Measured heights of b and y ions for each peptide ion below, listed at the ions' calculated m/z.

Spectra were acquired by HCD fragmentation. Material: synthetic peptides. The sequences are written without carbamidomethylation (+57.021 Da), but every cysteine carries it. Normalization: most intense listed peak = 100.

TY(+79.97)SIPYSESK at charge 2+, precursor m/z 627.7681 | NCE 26
147.113,3% <y1>
234.145,6% <y2>
345.085,27% <b2>
363.187,2% <y3>
432.117,28% <b3>
450.219,5% <y4>
545.201,19% <b4>
613.283,5% <y5>
710.336,100% <y6>
823.420,7% <y7>
910.452,27% <y8>
1153.481,4% <y9>

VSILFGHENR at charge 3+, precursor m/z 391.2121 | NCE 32
175.119,13% <y1>
187.108,14% <b2>
278.135,35% <y4++>
289.162,26% <y2>
306.646,31% <y5++>
380.180,46% <y6++>
418.204,24% <y3>
436.722,26% <y7++>
493.264,3% <y8++>
536.780,2% <y9++>
555.263,21% <y4>
612.285,97% <y5>
759.353,100% <y6>
872.437,52% <y7>

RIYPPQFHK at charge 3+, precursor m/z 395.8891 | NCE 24
147.113,7% <y1>
265.658,10% <b4++>
270.192,13% <b2>
284.172,5% <y2>
314.184,2% <b5++>
328.679,2% <y5++>
377.206,13% <y6++>
378.214,3% <b6++>
431.240,14% <y3>
433.256,100% <b3>
520.277,2% <b8++>
530.309,4% <b4>
559.299,12% <y4>
656.352,41% <y5>
753.404,4% <y6>
755.420,2% <b6>
902.488,2% <b7>

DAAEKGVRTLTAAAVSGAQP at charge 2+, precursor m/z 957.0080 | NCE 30
116.071,6% <y1>
187.071,9% <b2>
244.129,14% <y2>
258.108,14% <b3>
315.166,7% <y3>
387.151,11% <b4>
459.220,8% <y5>
607.330,7% <b12++>
642.849,23% <b13++>
678.367,64% <b14++>
727.902,44% <b15++>
771.418,32% <b16++>
799.928,26% <b17++>
827.437,5% <b8>
835.447,49% <b18++>
863.976,6% <y18++>
899.476,100% <b19++>
1041.569,9% <b10>
1142.616,8% <b11>
1213.654,9% <b12>
1284.691,18% <b13>
1355.728,23% <b14>
1454.796,36% <b15>
1541.828,7% <b16>
1598.850,6% <b17>
1669.887,22% <b18>

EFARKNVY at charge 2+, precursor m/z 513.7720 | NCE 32
182.081,100% <y1>
281.150,15% <y2>
373.701,33% <b6++>
423.235,42% <b7++>
449.251,29% <y7++>
632.352,26% <b5>
746.394,49% <b6>
750.426,56% <y6>
897.494,15% <y7>

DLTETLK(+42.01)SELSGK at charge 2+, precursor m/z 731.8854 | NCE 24
147.113,4% <y1>
204.134,26% <y2>
229.118,44% <b2>
291.166,47% <y3>
330.166,33% <b3>
404.250,19% <y4>
452.261,3% <y8++>
459.209,11% <b4>
502.785,15% <y9++>
533.293,18% <y5>
560.256,20% <b5>
567.306,7% <y10++>
617.830,80% <y11++>
620.325,94% <y6>
673.340,14% <b6>
674.372,5% <y12++>
790.430,87% <y7>
843.446,20% <b7>
903.515,60% <y8>
930.478,5% <b8>
1004.562,100% <y9>
1059.521,6% <b9>
1133.605,55% <y10>
1172.604,8% <b10>
1234.652,41% <y11>
1259.637,5% <b11>